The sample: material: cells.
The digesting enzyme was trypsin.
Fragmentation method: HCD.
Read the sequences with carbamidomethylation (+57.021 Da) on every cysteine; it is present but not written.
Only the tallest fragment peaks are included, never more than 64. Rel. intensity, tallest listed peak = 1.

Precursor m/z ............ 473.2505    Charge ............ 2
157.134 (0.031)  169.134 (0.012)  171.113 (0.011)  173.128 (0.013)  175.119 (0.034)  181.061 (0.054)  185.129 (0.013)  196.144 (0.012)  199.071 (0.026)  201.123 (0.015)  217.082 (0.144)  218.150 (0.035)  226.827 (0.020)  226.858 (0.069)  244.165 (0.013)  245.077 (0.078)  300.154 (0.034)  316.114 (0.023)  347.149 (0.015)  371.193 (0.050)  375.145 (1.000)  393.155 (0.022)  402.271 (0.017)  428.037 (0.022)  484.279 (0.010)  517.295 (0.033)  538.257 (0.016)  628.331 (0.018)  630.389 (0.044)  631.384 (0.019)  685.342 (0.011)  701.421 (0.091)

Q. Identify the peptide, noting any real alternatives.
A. DEALDAIAK, probability 99%

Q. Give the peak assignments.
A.
218.150 y(2)
402.271 y(4)
517.295 y(5)
701.421 y(7)
245.077 b(2)
316.114 b(3)
201.123 y(2)-NH3
217.082 a(2)
300.154 internal-ALD
371.193 internal-ALDA